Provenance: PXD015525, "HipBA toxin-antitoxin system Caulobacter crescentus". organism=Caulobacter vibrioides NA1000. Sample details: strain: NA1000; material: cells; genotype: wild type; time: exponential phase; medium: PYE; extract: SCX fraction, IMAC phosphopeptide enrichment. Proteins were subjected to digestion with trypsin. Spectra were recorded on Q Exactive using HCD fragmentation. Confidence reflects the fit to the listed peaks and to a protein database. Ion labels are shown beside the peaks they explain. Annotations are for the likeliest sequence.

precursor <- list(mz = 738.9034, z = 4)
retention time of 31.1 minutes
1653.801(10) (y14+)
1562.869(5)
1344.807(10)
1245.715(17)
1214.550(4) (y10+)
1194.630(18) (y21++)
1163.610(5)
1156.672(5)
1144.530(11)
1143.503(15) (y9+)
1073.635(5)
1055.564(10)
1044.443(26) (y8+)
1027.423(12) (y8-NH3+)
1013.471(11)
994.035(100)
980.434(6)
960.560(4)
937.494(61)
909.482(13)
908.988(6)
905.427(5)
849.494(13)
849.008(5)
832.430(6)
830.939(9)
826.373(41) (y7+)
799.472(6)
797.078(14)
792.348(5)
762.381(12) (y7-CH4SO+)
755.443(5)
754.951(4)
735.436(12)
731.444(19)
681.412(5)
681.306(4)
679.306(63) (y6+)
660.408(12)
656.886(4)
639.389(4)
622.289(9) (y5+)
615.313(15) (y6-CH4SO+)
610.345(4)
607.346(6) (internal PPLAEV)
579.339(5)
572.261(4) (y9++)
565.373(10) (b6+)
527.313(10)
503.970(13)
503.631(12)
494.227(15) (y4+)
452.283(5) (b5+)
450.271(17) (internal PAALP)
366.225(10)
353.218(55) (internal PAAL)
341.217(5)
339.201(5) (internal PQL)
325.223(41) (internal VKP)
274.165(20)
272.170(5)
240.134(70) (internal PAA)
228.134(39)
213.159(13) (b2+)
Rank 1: IVPAALPPLAEVKPQLTAVW[+31.9898]FGQEM[+15.9949]AK (tentative, 40%)